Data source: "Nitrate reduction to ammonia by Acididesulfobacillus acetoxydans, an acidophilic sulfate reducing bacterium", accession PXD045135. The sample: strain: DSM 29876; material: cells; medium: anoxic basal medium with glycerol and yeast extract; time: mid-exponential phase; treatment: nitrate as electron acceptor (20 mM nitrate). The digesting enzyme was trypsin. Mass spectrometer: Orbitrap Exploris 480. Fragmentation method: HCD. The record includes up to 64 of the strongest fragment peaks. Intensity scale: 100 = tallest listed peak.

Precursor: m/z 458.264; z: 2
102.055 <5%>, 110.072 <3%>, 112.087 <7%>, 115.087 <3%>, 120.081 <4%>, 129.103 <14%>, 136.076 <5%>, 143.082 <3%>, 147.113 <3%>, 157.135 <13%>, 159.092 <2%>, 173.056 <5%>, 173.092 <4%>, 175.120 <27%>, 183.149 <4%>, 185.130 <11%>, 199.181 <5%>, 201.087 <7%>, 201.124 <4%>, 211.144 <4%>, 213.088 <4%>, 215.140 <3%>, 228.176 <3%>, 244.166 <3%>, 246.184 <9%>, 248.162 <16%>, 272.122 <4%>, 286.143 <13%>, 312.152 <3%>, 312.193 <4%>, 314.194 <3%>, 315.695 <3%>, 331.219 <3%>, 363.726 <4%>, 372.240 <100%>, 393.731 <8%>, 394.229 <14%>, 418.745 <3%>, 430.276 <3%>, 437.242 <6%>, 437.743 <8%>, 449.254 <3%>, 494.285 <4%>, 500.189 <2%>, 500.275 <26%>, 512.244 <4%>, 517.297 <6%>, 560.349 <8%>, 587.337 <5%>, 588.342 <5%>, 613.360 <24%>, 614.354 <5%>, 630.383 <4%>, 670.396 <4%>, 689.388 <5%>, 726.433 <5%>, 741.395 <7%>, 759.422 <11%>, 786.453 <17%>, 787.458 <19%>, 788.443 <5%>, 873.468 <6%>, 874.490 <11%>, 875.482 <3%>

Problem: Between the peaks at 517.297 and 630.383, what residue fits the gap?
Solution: The distance between the peaks is 113.086, which fits the residue mass of leucine or isoleucine (L/I), 113.084.

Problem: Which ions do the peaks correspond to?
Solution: 112.087 is immonium R-NH3, 159.092 is immonium W, 173.056 is b2+, 175.120 is y1+, 286.143 is b3+, 314.194 is y2-NH3+, 315.695 is y4++, 331.219 is y2+, 363.726 is y5-NH3++, 372.240 is y5++, 449.254 is precursor-H2O++, 500.275 is y3-NH3+, 517.297 is y3+, 613.360 is y4-NH3+, 630.383 is y4+, 726.433 is y5-NH3+, 741.395 is b6+

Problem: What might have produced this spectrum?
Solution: GDLLWRR (probable)

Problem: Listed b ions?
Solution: b2, b3 and b6.

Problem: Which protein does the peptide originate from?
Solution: 5-dehydro-4-deoxy-D-glucuronate isomerase (DEACI_0482, A0A8S0WA91), residues 147 to 153.